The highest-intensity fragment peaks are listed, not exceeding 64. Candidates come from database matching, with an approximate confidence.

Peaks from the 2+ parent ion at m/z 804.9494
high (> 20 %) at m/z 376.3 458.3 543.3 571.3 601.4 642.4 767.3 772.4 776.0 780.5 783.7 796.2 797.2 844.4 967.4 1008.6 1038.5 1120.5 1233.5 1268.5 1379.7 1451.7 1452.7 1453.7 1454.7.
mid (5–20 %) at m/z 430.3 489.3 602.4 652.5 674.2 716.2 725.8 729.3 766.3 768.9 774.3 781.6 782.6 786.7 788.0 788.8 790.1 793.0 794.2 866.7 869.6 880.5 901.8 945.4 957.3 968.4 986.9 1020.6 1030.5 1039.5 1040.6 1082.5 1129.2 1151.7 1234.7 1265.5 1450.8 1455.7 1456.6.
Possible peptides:
  [TMT6plex]-NNLASC[Nethylmaleimide]YLK[TMT6plex] - very strong, 99%
Mods: a TMT 6/10/11-plex tag on the N-terminus, N-ethylmaleimide on C6 and a TMT 6/10/11-plex tag on K9
Chemical formula: C66[13C]8H119N15[15N]2O20S
Precursor mass error: +5.9 ppm
Matched intensity: 39%
Cleavages seen: 8 of 8
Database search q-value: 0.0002
Fragment assignments:
* 376.3 = y1
* 489.3 = y2
* 652.5 = y3
* 880.5 = y4
* 967.4 = y5
* 1038.5 = y6
* 1151.7 = y7
* 1265.5 = y8
* 458.3 = b2
* 571.3 = b3
* 642.4 = b4
* 729.3 = b5
* 957.3 = b6
* 1120.5 = b7
* 1233.5 = b8
* 430.3 = a2
* 543.3 = a3
* 796.2 = p-H2O²⁺
* 968.4 = y5 13C
* 1039.5 = y6 13C

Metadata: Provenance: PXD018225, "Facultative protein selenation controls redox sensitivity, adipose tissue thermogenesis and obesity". The biological source of the sample is Mus musculus. Protease used: trypsin. Instrument and fragmentation method: LTQ Orbitrap Velos, CID. MS2 resolution: low (0.5 m/z tolerance).